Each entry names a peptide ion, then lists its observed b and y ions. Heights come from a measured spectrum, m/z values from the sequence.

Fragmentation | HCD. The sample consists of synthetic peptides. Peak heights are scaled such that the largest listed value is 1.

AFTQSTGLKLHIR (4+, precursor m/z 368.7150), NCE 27
1024.626 -- 0.03 "y9"
937.594 -- 0.05 "y8"
836.547 -- 0.14 "y7"
779.525 -- 0.05 "y6"
666.441 -- 0.30 "y5"
627.370 -- 0.13 "y11^2"
576.846 -- 0.18 "y10^2"
538.346 -- 0.56 "y4"
512.817 -- 1.00 "y9^2"
469.301 -- 0.33 "y8^2"
425.262 -- 0.46 "y3"
418.777 -- 0.52 "y7^2"
418.582 -- 0.07 "y11^3"
390.266 -- 0.09 "y6^2"
384.900 -- 0.01 "y10^3"
333.724 -- 0.17 "y5^2"
320.160 -- 0.03 "b3"
313.203 -- 0.03 "y8^3"
288.203 -- 0.17 "y2"
279.520 -- 0.03 "y7^3"
269.677 -- 0.07 "y4^2"
219.113 -- 0.19 "b2"
213.135 -- 0.05 "y3^2"
175.119 -- 0.29 "y1"

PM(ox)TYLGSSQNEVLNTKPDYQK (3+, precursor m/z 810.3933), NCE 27
1448.738 -- 0.10 "y12"
1436.673 -- 0.05 "b13"
1323.589 -- 0.14 "b12"
1224.520 -- 0.21 "b11"
1205.652 -- 0.20 "y10"
1166.560 -- 0.09 "y20^2"
1106.584 -- 0.57 "y9"
1095.478 -- 0.12 "b10"
1093.042 -- 0.72 "y19^2"
1042.518 -- 0.34 "y18^2"
996.473 -- 0.12 "b18^2"
993.500 -- 0.55 "y8"
981.435 -- 0.10 "b9"
960.987 -- 0.56 "y17^2"
904.445 -- 1.00 "y16^2"
879.457 -- 0.23 "y7"
875.934 -- 0.16 "y15^2"
853.376 -- 0.08 "b8"
832.418 -- 0.23 "y14^2"
778.409 -- 0.32 "y6"
766.344 -- 0.14 "b7"
724.873 -- 0.13 "y12^2"
679.312 -- 0.11 "b6"
667.851 -- 0.05 "y11^2"
650.314 -- 0.98 "y5"
622.291 -- 0.39 "b5"
603.330 -- 0.16 "y10^2"
553.796 -- 0.22 "y9^2"
509.206 -- 0.40 "b4"
497.254 -- 0.11 "y8^2"
438.235 -- 0.30 "y3"
389.708 -- 0.04 "y6^2"
346.143 -- 0.32 "b3"
275.171 -- 0.07 "y2"
245.095 -- 0.88 "b2"
147.113 -- 0.24 "y1"

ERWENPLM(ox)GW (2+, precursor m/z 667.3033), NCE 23
1129.510 -- 0.27 "b9"
1072.488 -- 0.78 "b8"
1048.456 -- 0.05 "y8"
925.453 -- 0.64 "b7"
862.376 -- 0.02 "y7"
812.369 -- 0.03 "b6"
733.334 -- 0.16 "y6"
715.316 -- 1.00 "b5"
619.291 -- 0.85 "y5"
601.273 -- 0.24 "b4"
565.258 -- 0.19 "b9^2"
536.748 -- 0.50 "b8^2"
522.238 -- 0.03 "y4"
472.230 -- 0.05 "b3"
463.230 -- 0.16 "b7^2"
409.154 -- 0.57 "y3"
406.688 -- 0.10 "b6^2"
286.151 -- 0.06 "b2"
262.119 -- 0.87 "y2"
205.097 -- 0.22 "y1"